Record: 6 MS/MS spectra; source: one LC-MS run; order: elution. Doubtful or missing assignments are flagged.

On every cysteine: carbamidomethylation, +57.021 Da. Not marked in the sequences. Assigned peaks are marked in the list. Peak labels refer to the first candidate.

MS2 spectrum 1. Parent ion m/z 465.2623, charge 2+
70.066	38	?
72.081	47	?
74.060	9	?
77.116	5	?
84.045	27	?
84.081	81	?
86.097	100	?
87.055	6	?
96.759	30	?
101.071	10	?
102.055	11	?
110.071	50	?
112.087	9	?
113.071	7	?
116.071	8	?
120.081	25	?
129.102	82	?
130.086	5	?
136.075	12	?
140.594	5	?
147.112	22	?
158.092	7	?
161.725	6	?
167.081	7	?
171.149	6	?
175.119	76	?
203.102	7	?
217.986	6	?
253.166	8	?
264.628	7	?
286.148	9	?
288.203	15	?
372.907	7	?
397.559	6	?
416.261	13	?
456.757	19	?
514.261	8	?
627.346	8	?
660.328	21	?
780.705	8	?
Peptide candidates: none found

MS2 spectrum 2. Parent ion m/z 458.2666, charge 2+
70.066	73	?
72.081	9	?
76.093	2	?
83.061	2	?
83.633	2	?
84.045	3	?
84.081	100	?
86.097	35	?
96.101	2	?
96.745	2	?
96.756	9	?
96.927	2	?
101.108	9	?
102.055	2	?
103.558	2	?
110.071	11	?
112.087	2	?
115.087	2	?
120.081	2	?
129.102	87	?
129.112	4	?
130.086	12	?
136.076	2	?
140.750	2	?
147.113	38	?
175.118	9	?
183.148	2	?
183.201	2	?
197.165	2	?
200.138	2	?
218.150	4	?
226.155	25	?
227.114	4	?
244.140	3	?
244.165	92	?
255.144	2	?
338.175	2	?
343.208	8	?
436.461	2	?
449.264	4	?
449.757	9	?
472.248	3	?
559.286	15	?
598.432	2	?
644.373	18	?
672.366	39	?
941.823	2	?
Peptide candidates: not identified

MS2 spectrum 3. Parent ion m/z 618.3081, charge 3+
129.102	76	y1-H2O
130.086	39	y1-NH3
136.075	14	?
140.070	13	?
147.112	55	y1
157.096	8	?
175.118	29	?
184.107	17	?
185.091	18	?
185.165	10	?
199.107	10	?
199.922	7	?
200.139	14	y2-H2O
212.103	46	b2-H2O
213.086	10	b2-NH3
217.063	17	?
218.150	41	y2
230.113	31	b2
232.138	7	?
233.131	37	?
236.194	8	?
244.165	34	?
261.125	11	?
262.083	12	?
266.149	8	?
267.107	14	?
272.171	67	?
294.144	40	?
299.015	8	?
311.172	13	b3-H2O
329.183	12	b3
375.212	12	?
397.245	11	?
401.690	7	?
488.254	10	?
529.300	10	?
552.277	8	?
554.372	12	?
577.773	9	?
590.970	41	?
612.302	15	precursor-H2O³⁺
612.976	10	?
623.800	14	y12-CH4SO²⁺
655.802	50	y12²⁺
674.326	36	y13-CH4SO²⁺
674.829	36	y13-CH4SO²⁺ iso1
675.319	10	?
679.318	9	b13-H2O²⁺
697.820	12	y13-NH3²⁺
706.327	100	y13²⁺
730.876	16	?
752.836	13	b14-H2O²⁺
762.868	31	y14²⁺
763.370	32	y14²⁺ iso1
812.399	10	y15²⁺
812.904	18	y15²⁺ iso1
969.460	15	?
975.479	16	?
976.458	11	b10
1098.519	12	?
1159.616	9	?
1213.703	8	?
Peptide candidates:
- QTVITGSSSDRDQM[Oxidation]LAK - highly likely
Calculated monoisotopic mass: 1851.8996 Da
Bonds covered: 7 of 16
Order not shown by the fragments: Q1-T2, G6-D10, R11-L15

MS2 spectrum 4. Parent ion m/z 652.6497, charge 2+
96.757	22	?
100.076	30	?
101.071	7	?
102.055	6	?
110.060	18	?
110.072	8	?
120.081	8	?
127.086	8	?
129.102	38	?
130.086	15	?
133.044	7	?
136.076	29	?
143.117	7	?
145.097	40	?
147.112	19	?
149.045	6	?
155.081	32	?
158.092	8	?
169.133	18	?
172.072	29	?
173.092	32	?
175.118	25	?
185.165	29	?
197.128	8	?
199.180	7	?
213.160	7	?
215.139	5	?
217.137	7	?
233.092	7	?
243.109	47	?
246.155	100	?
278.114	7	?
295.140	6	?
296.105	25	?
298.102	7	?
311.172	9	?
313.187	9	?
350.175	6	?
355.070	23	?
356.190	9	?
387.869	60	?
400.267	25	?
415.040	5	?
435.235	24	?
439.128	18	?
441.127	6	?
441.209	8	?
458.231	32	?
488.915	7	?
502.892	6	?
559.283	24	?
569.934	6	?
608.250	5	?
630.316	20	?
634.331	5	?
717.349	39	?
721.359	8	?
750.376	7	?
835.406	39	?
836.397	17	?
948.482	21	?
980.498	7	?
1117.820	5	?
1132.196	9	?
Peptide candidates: unknown

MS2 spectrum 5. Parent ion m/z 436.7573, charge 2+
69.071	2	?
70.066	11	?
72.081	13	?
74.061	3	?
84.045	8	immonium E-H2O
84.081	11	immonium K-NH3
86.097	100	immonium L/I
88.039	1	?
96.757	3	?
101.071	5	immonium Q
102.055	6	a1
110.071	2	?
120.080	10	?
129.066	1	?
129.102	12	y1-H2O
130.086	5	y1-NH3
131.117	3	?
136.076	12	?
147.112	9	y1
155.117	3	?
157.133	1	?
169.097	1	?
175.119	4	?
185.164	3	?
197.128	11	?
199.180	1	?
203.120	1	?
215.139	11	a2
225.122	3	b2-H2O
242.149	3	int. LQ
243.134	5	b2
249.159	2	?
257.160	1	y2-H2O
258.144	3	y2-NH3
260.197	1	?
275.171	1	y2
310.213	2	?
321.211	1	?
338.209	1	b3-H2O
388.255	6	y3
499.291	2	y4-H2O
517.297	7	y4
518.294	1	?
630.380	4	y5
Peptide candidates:
- ELIELQK - highly likely
Calculated monoisotopic mass: 871.5015 Da
Bonds covered: 5 of 6
Order not shown by the fragments: E1-L2

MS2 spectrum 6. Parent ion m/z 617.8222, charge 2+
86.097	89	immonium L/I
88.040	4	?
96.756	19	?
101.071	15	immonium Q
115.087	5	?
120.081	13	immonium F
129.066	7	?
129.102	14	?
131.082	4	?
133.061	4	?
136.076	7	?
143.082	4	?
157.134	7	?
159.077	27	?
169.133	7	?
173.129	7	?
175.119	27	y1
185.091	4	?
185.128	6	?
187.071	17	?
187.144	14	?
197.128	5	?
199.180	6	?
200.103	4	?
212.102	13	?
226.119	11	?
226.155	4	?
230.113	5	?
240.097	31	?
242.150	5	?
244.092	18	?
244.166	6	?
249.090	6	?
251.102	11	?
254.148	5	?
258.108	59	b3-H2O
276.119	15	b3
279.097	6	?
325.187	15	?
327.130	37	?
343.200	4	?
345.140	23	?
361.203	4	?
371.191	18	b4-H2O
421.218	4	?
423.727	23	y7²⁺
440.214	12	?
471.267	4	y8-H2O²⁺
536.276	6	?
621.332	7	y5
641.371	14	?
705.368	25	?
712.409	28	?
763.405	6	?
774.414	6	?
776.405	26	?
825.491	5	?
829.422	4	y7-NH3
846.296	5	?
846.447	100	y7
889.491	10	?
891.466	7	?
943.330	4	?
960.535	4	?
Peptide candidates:
- SSTIPQFGIER - about even

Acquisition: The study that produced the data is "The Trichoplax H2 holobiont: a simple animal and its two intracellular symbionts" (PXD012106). The sample analysed here came from Trichoplax sp. H2. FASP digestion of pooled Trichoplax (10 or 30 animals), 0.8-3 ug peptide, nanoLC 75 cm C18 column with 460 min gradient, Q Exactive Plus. Recorded for this sample: material: whole animals. Digestion was done with trypsin. Frag. method: HCD.